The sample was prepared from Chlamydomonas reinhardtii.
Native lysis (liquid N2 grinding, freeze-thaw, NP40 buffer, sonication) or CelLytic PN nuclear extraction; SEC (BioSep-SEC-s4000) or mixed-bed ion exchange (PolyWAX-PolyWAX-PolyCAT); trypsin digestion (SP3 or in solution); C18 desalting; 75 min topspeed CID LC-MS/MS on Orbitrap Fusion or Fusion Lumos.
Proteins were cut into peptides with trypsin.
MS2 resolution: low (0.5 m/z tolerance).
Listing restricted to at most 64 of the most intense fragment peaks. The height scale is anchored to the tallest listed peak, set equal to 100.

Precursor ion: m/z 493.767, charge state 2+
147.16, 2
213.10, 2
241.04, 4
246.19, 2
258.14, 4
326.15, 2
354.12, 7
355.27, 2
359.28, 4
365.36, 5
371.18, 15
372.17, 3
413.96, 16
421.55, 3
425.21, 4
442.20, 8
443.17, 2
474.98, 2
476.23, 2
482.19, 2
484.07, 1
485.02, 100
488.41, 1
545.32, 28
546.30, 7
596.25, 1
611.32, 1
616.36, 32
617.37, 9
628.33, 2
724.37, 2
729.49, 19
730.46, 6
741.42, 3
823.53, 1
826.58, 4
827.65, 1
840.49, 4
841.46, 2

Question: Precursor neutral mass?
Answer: 985.519 Da, which is the difference m/z − 1.00728 multiplied by 2.

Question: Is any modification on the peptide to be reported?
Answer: Yes, specifically carbamidomethylation on C1.

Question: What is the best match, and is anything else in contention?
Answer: {"C[Carbamidomethyl]PIAGELVK": 0.99}

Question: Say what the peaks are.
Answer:
- 147.16: y1
- 246.19: y2
- 258.14: b2
- 359.28: y3
- 365.36: y7^2
- 371.18: b3
- 372.17: b3+i
- 413.96: y8^2
- 425.21: b4-17
- 442.20: b4
- 443.17: b4+i
- 485.02: precursor-18^2
- 545.32: y5
- 546.30: y5+i
- 616.36: y6
- 617.37: y6+i
- 628.33: b6
- 729.49: y7
- 730.46: y7+i
- 741.42: b7
- 826.58: y8
- 827.65: y8+i
- 840.49: b8
- 841.46: b8+i

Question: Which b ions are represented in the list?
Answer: b2, b3, b4, b6, b7 and b8.

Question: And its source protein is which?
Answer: Lipoyl-binding domain-containing protein (CHLRE_01g037850v5, A0A2K3E776), residues 190 to 198.